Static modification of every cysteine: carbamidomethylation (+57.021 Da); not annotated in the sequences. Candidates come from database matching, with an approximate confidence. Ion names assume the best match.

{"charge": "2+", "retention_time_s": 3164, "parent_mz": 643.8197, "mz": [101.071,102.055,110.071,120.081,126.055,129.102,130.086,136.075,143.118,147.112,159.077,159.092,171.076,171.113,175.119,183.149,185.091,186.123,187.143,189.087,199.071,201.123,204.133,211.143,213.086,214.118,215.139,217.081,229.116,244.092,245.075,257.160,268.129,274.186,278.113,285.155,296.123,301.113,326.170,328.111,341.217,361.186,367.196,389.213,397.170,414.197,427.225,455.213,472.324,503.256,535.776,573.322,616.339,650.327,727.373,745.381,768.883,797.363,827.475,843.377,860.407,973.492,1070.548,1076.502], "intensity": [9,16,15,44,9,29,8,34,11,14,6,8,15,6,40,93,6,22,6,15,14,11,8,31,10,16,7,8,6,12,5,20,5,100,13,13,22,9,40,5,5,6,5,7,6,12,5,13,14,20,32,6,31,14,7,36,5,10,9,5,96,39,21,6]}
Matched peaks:
102.06	a1
175.12	y1
183.15	int PL-CO
185.09	int SP
189.09	a2
199.07	b2-H2O
201.12	int LD-CO
211.14	int PL
217.08	b2
229.12	int LD
245.08	int DE
257.16	y2-NH3
274.19	y2
296.12	b3-H2O
326.17	int PLD
389.21	y3
455.21	int PLDE
503.26	y4
535.78	y9++
616.34	y5
727.37	y6-H2O
745.38	y6
843.38	y7-NH3
860.41	y7
973.49	y8
1070.55	y9
Best hit: ESPLDELNDVR (strong)
Elemental formula: C53H87N15O22; Calculated mass: 1285.6150 Da; Mass error: +7.6 ppm; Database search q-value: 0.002; From protein: Plastid division protein FtsZ (PHATRDRAFT_56243, B7GDG0); Residues: 404-414; Protein's organism: Phaeodactylum tricornutum; Observed mass: 1285.625 Da

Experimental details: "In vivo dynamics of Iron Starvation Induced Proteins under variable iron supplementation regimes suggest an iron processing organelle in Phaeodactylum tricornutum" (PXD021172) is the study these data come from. Sample: Phaeodactylum tricornutum. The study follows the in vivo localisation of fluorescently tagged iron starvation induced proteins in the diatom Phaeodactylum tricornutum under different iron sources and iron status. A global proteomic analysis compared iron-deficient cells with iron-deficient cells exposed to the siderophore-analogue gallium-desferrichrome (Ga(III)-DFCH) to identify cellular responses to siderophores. Conditions of this sample: material: cells. Digestion: trypsin. The instrument used was Q Exactive Plus.